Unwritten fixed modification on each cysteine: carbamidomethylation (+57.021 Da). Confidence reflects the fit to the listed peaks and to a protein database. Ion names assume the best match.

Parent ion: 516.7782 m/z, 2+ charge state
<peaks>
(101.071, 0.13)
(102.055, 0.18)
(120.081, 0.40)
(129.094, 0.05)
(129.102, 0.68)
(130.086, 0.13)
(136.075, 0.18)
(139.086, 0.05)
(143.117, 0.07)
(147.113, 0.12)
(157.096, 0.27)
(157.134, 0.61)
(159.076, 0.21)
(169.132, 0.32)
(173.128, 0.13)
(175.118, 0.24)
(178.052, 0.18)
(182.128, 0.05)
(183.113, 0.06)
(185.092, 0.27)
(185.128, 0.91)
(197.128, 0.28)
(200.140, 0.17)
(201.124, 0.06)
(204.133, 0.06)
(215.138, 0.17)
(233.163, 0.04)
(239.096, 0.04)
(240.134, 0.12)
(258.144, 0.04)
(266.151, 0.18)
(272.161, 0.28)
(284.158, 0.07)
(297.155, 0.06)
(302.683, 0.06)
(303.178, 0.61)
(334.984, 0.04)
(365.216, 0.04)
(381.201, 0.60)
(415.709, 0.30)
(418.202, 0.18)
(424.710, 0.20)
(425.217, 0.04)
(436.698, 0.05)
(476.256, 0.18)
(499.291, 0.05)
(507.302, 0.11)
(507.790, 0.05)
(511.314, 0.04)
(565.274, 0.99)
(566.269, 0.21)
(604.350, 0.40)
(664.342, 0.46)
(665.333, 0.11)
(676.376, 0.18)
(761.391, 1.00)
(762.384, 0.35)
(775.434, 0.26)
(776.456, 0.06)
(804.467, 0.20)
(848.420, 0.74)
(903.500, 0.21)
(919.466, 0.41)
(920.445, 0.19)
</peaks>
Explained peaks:
  175.118 y1
  303.178 y3
  418.202 y4
  565.274 y5
  664.342 y6
  761.391 y7
  381.201 y7²⁺
  848.420 y8
  424.710 y8²⁺
  919.466 y9
  185.128 b2
  272.161 b3
  415.709 y8-H2O²⁺
  157.134 a2
  157.096 int(SP-CO)
  159.076 int(AS)
  169.132 int(PV-CO)
  185.092 int(SP)
  197.128 int(PV)
  266.151 int(SPV-H2O)
  284.158 int(SPV)
  120.081 imm. F
Possible identities: {"IASPVFDGAR": 0.99}
Modified residues: none
Molecular formula: C46H73N13O14
Precursor error: +1.8 ppm
Explained intensity: 63%
Backbone bonds with an ion: 8 of 9
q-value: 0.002
From protein: DNA-directed RNA polymerase subunit beta (rpoB, P37870)
Organism: Bacillus subtilis
Precursor neutral mass: 1031.542 Da

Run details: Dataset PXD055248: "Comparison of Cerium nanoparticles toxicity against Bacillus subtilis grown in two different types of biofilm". Sample organism: Bacillus subtilis. Peptides were generated by digestion with trypsin. MS instrument: Q Exactive.